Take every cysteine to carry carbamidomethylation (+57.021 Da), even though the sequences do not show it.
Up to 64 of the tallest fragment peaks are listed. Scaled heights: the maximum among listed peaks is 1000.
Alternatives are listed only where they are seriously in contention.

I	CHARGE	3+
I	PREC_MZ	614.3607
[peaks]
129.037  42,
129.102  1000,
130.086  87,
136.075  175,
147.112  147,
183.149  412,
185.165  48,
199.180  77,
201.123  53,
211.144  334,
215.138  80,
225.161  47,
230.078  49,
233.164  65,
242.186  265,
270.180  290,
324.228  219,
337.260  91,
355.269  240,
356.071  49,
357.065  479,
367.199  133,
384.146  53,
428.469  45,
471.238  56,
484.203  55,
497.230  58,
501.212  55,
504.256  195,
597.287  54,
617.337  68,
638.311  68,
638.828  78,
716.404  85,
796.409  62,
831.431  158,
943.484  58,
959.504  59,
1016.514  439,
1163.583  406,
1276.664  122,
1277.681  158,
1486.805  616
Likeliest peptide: LKIPLLFGQDVIHGYK (very high)
Modified residues: none; Calculated mass: 1840.0611 Da; Bonds covered: 12 of 15; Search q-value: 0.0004; Observed mass: 1840.060 Da; Residues the ladder does not order: L1-K2, P4-L5, G14-Y15
Peak annotations: y1-18 (129.102), y13 (1486.805), y9 (1016.514), internal-IP-28 (183.149), y10 (1163.583), internal-IP (211.144), b2 (242.186), b3 (355.269), internal-IPL (324.228), y4 (504.256), imm Y (136.075), y7 (831.431), y1 (147.112), y3 (367.199), y11 (1276.664), b3-18 (337.260), y1-17 (130.086), y6 (716.404), y5 (617.337), y8 (959.504), internal-IHGY (471.238), b2-17 (225.161)

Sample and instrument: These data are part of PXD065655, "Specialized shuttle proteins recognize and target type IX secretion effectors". The sample was taken from Flavobacterium johnsoniae. Sample conditions: strain: CJ1827 (streptomycin-resistant derivative of ATCC 17061); material: cell lysate; medium: Casitone Yeast Extract (CYE); extract: anti-GFP co-immunoprecipitation after DSSO cross-linking. The proteins were cleaved with trypsin. The experiment used Q Exactive Plus as its mass spectrometer. Peaks come from MaxQuant's processed lists, in which most multiply charged fragments are given as 1+.